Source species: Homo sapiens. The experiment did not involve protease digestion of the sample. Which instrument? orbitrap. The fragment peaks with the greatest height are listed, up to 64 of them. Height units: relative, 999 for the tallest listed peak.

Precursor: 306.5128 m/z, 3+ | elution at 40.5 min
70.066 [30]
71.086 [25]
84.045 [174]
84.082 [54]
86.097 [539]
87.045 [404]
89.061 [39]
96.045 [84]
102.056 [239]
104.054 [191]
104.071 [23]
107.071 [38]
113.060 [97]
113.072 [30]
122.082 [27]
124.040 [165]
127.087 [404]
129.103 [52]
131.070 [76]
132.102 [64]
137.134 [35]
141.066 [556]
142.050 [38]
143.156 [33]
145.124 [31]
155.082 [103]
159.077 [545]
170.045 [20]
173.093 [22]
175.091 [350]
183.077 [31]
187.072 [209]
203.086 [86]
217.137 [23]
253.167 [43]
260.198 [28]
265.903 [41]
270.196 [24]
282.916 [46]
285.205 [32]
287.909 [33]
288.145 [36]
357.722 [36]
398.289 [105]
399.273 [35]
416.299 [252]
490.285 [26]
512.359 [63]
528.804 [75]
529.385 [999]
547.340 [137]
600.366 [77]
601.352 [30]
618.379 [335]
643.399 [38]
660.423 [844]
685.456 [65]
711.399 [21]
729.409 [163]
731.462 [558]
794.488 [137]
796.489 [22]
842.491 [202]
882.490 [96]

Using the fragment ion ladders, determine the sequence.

Precursor record: m/z 306.5128 | charge 3+ | neutral mass 916.517 Da.

y series, C-terminal residue first, counted from water plus a proton (19.018):
y1 132.102: +113.084 = L/I
y2 260.198: +128.096 = K
y3 416.299: +156.101 = R
y4 529.385: +113.086 = L/I
y5 660.423: +131.038 = M
y6 731.462: +71.039 = A
Last y -> MH+ (whole peptide): 186.06 = possibly W, or A + D, or E + G (order not shown)

Sequence with mass gaps: {186.06}AMLRKL. L stands for leucine or isoleucine, which have the same mass.

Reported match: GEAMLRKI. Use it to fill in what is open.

GE weighs 186.064, for the gap of 186.06.
The peptide's calculated mass is 916.516 Da.

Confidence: almost certain, 99%
Labelled peaks: 529.385 [y4], 660.423 [y5], 731.462 [y6], 159.077 [a2], 86.097 [imm L/I], 175.091 [int. AM-CO], 416.299 [y3], 102.056 [imm E], 187.072 [b2], 842.491 [y7-H2O], 104.054 [imm M], 84.045 [imm E-H2O], 398.289 [y3-H2O], 203.086 [int. AM], 132.102 [y1], 512.359 [y4-NH3], 84.082 [imm K-NH3], 643.399 [y5-NH3], 357.722 [y6-NH3^2], 399.273 [y3-NH3], 285.205 [int. RK], 260.198 [y2], 270.196 [int. LR]